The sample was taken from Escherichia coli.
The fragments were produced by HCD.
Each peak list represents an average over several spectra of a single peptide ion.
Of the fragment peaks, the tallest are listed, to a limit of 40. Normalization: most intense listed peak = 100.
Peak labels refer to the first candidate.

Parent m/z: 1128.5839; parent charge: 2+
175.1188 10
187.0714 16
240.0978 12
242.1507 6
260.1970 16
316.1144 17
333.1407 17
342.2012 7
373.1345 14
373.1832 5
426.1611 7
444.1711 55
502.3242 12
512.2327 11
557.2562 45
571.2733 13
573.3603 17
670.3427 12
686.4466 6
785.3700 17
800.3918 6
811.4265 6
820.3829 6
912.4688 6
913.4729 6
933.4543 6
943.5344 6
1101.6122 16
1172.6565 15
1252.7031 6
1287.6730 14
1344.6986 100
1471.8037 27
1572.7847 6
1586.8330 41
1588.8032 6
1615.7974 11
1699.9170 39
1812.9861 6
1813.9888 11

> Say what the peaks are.
187.0714 -> b2; 242.1507 -> int QI; 260.1970 -> y2; 316.1144 -> b3; 342.2012 -> int ILD; 373.1345 -> int DEQ; 426.1611 -> b4-H2O; 444.1711 -> b4; 502.3242 -> y4; 557.2562 -> b5; 573.3603 -> y5; 670.3427 -> b6; 686.4466 -> y6; 785.3700 -> b7; 912.4688 -> b8; 913.4729 -> b8 iso1; 943.5344 -> y8; 1101.6122 -> y10; 1172.6565 -> y11; 1287.6730 -> y12; 1344.6986 -> y13; 1471.8037 -> y14; 1586.8330 -> y15; 1699.9170 -> y16; 1812.9861 -> y17; 1813.9888 -> y17 iso1

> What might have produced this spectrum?
ADEQILDI[+14.0157]GDASAQELAEILK
Assignment confidence: very high, 99%
Close rivals: none in contention

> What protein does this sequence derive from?
Phosphoglycerate kinase (pgk, P0A799), residues 279 to 299.

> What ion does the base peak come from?
The ion y13 gives the peak at m/z 1344.6986; it corresponds to the last 13 residues (GDASAQELAEILK), charge 1+.

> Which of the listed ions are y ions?
y2, y4, y5, y6, y8, y10, y11, y12, y13, y14, y15, y16 and y17.

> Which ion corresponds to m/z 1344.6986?
mz=1344.6986; ion=y13; description=the last 13 residues (GDASAQELAEILK), charge 1+